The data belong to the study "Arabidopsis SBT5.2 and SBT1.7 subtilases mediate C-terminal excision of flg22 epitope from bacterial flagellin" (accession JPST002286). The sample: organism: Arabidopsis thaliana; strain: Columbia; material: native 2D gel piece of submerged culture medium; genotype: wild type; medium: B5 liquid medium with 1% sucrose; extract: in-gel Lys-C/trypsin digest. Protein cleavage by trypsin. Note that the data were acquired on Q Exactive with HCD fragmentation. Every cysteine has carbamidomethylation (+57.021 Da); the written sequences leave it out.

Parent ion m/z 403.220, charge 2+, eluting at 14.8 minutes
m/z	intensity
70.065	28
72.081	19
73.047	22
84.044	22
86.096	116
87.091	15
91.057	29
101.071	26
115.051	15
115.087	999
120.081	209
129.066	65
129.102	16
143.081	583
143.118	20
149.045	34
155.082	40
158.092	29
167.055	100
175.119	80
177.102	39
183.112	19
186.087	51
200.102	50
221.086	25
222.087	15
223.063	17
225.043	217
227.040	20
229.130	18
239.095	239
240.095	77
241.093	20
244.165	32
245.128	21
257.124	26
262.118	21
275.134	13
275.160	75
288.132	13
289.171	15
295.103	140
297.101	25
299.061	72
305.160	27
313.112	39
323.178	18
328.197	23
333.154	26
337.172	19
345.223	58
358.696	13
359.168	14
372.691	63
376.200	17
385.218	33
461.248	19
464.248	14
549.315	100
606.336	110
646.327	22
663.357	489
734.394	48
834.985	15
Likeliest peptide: AAGGFGGIR
Match confidence: 0.99
Modifications: none
Formula: C35H56N12O10
Theoretical neutral mass: 804.4242 Da
Neutral mass: 804.425 Da
Order not fixed by the main ion series: F5-G6, G7-I8
Assignments: a2 115.087, b2 143.081, y7 663.357, immonium F 120.081, immonium L/I 86.096, y6 606.336, y5 549.315, y1 175.119, y5++ 275.160, int. AG 129.066, y3 345.223, int. AGG 186.087, b3 200.102, y8 734.394, y4-NH3 385.218, y1-NH3 158.092, b4 257.124, int. AG-CO 101.071, int. AGGF 333.154, y3-NH3 328.197, y7-NH3 646.327, int. GGF 262.118, a4 229.130, int. GG 115.051